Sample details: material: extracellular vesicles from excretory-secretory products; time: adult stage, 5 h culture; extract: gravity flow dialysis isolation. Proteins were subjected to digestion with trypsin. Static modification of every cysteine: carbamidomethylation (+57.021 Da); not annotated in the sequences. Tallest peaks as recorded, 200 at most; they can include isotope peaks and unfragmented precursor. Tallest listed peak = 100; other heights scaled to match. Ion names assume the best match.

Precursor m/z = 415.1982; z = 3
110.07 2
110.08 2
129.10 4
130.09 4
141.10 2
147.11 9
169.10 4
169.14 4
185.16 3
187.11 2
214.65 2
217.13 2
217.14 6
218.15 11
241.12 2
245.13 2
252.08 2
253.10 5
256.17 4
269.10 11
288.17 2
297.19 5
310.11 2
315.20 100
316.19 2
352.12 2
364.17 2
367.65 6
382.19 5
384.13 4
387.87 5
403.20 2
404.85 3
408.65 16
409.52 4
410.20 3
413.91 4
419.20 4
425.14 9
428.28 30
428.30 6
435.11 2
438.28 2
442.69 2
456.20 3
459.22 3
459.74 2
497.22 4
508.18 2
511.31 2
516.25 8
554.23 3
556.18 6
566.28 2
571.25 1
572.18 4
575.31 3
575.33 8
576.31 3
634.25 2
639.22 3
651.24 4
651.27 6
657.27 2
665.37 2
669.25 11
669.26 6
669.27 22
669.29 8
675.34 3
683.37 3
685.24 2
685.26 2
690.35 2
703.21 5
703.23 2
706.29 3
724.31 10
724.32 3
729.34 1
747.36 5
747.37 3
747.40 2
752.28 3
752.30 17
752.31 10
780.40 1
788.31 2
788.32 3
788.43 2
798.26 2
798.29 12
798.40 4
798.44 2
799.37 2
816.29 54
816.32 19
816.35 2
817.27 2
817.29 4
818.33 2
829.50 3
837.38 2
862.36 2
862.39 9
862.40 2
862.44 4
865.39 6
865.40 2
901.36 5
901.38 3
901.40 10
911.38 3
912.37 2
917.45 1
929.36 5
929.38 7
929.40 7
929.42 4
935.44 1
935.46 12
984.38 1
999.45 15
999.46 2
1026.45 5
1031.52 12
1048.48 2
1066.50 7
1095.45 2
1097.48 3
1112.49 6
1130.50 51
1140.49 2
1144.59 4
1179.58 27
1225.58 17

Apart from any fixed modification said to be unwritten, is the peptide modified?
Yes, list oxidation on M7.

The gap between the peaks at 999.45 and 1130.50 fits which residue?
The gap equals 131.05 and corresponds to methionine (M), which has a residue mass of 131.04.

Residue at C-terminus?
Lysine (K).

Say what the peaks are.
129.10 = y1-H2O, 130.09 = y1-NH3, 147.11 = y1, 214.65 = y4++, 217.14 = a2, 218.15 = y2, 245.13 = b2, 256.17 = y5-CH4SO++, 269.10 = int(MH), 288.17 = y5++, 297.19 = y3-H2O, 315.20 = y3, 364.17 = b3-H2O, 382.19 = b3, 384.13 = int(MHD), 408.65 = b7++, 409.52 = parent-NH3+++, 425.14 = int(HDGD), 428.28 = y4, 435.11 = int(DGDM(+15.99)), 456.20 = b8-H2O++, 497.22 = b4, 554.23 = b5, 575.31 = y5, 669.27 = b6, 683.37 = y7-CH4SO, 690.35 = y6, 747.37 = y7, 752.30 = b7-CH4SO, 788.31 = a7, 798.29 = b7-H2O, 798.40 = y8-CH4SO, 816.29 = b7, 862.40 = y8, 865.39 = b8-CH4SO, 911.38 = b8-H2O, 929.38 = b8, 935.46 = y9-CH4SO, 999.45 = y9, 1026.45 = b9, 1066.50 = y10-CH4SO, 1097.48 = b10, 1112.49 = y10-H2O, 1130.50 = y10

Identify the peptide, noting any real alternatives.
LMHDGDM(+15.99)LPAK - almost certain, 99%

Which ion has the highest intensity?
The identity of the m/z 315.20 peak is y3: the last 3 residues (PAK), charge 1+.

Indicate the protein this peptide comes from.
DM9 domain-containing protein (D915_003994, A0A4E0R8Y4), residues 70 to 80.

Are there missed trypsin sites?
It has none.

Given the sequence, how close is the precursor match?
The computed m/z is 415.1985; the error is therefore -0.7 ppm.